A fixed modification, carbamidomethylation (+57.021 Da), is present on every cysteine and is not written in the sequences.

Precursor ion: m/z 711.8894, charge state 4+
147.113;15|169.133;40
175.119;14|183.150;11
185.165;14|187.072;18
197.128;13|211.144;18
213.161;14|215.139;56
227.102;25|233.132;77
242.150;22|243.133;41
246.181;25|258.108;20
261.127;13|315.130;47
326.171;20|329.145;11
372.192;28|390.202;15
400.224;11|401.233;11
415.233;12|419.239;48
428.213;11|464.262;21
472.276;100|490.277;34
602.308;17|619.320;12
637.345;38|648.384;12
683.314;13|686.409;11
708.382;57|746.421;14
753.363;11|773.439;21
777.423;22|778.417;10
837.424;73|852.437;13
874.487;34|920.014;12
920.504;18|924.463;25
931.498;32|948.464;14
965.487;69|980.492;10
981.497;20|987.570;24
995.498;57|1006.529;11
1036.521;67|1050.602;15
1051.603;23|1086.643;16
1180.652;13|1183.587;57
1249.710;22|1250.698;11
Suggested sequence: M(+15.99)IGLDHPLIPVQHQYVITSTIPEVK 99%
Modified residues: oxidation on M1
Monoisotopic mass: 2843.5255 Da
Backbone bonds with an ion: 12 of 24
From protein: Dimethylglycine dehydrogenase, mitochondrial (Dmgdh, A0A0G2K9Y2)
Location: 278-302
Ions assigned: y4 (472.276); a2 (233.132); y8 (874.487); y2 (246.181); y9 (987.570); y11 (1249.710); y7 (773.439); PEV internal (326.171); y10 (1086.643); y1 (147.113); b2-CH4SO (197.128); b6 (683.314); b2 (261.127); y16++ (920.014); b6-CH4SO (619.320); y6 (686.409); PVQHQY internal (753.363); b9 (1006.529)

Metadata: The sample analysed here came from Rattus norvegicus. Proteolytic enzyme: trypsin. The instrument was Q Exactive, and the fragmentation method was HCD.